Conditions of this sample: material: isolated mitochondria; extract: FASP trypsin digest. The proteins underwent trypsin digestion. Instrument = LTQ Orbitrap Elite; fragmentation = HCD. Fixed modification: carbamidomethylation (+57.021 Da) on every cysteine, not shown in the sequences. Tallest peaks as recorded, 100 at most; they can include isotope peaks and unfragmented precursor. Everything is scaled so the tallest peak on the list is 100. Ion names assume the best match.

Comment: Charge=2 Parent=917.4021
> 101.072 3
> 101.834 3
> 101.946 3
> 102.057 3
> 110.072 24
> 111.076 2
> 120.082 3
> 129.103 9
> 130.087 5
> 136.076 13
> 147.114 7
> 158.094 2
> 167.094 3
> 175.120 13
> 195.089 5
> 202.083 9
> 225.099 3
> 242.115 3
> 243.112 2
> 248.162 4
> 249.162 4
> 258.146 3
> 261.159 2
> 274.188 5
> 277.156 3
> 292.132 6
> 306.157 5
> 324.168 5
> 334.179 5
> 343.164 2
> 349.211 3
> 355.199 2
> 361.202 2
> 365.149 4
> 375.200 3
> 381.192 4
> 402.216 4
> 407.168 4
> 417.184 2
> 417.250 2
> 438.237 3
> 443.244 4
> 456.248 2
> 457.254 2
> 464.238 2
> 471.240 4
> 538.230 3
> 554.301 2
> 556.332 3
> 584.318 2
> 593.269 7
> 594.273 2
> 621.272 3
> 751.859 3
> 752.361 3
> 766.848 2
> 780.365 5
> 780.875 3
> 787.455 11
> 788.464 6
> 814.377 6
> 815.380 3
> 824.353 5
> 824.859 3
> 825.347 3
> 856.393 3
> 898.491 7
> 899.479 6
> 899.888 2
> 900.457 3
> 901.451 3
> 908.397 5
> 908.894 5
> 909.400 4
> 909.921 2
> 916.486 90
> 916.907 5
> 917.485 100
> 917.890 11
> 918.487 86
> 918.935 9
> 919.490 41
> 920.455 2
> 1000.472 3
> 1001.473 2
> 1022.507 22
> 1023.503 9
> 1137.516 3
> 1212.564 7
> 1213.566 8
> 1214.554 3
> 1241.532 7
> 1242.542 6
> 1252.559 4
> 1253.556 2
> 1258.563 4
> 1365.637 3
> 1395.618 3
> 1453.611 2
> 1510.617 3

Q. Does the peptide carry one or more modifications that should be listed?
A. No modifications to list.

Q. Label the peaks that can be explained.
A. 147.114 = y1 | 248.162 = y2 | 349.211 = y3 | 464.238 = y4 | 856.393 = y7 | 1241.532 = y10 | 621.272 = y10^2 | 1453.611 = y12 | 824.353 = y14^2 | 324.168 = b3 | 381.192 = b4 | 593.269 = b6 | 129.103 = y1-18 | 130.087 = y1-17 | 306.157 = b3-18 | 908.397 = prec-18^2 | 407.168 = int(HGPD) | 101.072 = immonium Q | 110.072 = immonium H | 120.082 = immonium F | 111.076 = immonium H isotope | 594.273 = b6 isotope | 824.859 = y14^2 isotope | 908.894 = prec-18^2 isotope | 909.400 = prec-18^2 2nd isotope | 1242.542 = y10 isotope

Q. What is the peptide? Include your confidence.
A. VSHGPDPQCMFNDTTK (0.99)

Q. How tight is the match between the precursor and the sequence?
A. Taking 917.3984 as the calculated m/z, the error equals +4.1 ppm.